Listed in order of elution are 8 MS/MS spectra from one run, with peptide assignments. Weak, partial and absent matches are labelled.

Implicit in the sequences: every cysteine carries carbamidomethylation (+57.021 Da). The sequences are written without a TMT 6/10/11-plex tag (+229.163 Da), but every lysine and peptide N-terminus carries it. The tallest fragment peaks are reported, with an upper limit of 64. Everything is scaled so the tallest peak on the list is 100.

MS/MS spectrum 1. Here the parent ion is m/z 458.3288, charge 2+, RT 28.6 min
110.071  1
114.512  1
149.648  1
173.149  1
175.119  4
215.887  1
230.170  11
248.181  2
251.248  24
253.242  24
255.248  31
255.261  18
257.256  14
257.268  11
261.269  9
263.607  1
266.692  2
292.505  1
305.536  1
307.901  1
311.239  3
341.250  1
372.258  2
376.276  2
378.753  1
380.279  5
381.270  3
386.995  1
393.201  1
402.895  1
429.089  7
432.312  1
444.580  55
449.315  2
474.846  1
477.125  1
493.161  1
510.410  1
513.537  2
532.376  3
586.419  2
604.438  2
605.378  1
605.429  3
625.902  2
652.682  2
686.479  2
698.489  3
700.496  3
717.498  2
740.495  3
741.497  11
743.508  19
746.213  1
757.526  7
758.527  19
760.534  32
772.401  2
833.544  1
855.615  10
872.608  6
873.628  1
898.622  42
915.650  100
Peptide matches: no confident match

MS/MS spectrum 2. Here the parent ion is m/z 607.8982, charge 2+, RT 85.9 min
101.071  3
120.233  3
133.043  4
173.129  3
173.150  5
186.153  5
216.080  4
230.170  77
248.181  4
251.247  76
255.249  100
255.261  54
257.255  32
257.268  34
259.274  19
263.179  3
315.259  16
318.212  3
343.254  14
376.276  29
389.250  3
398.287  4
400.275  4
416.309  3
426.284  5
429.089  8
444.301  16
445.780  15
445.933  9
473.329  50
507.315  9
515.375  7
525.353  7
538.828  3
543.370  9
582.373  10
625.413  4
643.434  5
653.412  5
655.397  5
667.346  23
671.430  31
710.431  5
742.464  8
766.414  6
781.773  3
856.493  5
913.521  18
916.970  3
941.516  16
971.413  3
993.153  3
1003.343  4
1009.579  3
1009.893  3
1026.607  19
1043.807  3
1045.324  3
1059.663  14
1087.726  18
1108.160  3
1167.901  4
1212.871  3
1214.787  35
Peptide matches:
- LTVQAPK: 80%
Peak identities: immonium Q = 101.07; tag ion = 230.17; a1 = 315.26; b1 = 343.25; y1 = 376.28; a2 = 416.31; b2 = 444.30; y2 = 473.33; a3 = 515.38; b3 = 543.37; a4 = 643.43; y4-17 = 655.40; b4 = 671.43; b5 = 742.46; p = 1214.79

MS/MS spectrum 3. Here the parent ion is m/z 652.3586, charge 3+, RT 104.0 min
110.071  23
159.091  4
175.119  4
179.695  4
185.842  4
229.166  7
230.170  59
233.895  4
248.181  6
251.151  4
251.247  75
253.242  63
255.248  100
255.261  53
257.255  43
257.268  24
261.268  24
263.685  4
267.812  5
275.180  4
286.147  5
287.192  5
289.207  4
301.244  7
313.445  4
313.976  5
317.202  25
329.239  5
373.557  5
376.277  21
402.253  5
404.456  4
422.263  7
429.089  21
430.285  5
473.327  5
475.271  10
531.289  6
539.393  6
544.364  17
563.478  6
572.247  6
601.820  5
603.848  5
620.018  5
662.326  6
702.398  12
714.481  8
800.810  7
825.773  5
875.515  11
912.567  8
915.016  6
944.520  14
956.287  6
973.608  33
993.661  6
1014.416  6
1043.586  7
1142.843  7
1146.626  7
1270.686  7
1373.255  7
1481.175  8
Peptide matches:
- TGSVQLEVHLMPATSR: 55%
Peak identities: immonium H = 110.07; y1 = 175.12; tag ion = 230.17; b3 = 475.27; y5 = 531.29; y6 = 662.33; b5 = 702.40; b7 = 944.52; b8 = 1043.59

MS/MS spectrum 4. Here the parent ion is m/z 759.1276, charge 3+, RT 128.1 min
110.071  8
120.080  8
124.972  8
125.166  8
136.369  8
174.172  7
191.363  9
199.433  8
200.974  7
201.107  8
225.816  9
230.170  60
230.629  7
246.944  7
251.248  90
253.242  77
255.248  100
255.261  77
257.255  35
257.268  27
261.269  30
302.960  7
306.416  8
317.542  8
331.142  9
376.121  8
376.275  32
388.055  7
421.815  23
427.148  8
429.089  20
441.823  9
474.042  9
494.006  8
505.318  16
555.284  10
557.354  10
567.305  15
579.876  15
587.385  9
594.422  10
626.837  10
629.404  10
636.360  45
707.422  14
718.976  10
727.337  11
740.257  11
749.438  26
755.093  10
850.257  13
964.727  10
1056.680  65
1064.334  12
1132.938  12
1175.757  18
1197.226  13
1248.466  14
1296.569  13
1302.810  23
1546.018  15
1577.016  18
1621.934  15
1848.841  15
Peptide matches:
- LKGIADTQQLIMEK: 90%
Peak identities: tag ion = 230.17; y1 = 376.28; y2 = 505.32; y3 = 636.36; b9^2 = 707.42; y4 = 749.44; b6 = 1056.68

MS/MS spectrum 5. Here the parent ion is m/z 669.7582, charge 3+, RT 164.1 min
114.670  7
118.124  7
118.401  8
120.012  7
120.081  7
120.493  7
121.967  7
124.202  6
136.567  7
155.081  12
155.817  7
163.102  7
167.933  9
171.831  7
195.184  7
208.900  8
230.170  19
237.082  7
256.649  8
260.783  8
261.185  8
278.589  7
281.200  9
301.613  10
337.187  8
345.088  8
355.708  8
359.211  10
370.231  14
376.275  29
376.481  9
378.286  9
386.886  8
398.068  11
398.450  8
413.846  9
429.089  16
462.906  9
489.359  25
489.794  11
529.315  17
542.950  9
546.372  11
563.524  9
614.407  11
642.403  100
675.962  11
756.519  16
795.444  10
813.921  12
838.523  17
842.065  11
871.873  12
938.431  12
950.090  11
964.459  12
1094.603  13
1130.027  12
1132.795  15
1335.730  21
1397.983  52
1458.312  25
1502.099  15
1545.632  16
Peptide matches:
- ELGLPVGTAAIGPLIK: 90%
Peak identities: tag ion = 230.17; b1 = 359.21; y1 = 376.28; y2 = 489.36; b3 = 529.32; a4 = 614.41; b4 = 642.40; y5 = 756.52; b6 = 838.52

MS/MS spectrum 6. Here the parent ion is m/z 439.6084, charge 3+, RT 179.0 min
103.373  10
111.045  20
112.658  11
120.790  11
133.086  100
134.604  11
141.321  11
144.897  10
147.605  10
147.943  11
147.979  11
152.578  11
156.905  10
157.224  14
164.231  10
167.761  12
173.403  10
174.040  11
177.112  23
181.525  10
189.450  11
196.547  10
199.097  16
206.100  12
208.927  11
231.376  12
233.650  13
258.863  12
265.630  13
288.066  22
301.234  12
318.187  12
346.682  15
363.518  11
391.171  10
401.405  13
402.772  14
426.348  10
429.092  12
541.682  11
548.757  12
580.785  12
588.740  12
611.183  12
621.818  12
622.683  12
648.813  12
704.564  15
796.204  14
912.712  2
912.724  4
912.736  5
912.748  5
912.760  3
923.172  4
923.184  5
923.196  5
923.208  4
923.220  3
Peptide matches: no peptide assigned

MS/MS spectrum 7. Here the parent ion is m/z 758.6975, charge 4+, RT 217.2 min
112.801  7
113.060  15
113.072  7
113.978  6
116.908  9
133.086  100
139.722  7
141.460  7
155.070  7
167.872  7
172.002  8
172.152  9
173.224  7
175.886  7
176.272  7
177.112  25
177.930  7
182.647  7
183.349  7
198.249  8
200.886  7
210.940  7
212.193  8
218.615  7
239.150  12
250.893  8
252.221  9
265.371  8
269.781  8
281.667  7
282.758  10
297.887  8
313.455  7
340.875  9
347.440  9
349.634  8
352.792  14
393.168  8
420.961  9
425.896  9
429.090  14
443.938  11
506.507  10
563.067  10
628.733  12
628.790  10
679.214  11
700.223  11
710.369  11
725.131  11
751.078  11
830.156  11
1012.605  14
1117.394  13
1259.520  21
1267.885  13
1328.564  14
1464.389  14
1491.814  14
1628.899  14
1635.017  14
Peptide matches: no confident match

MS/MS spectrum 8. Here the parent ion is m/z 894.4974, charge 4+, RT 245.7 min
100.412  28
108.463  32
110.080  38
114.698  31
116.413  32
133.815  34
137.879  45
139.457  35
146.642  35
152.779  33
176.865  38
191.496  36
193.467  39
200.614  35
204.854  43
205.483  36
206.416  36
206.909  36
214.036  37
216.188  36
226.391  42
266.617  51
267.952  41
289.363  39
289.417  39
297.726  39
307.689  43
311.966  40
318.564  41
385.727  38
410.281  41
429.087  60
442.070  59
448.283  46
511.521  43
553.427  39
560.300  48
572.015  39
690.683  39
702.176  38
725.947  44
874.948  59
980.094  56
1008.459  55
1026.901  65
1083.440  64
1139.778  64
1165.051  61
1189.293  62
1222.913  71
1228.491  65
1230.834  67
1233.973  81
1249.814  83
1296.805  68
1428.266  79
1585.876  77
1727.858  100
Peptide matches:
- AFDVCVSALLALRSYHINVVSRFITVPAAR: 60%
Peak identities: y6^2 = 307.69; b2 = 448.28

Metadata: Species of origin: Cyprinodon variegatus. Proteins were proteolysed with trypsin. Source instrument: LTQ Orbitrap Elite.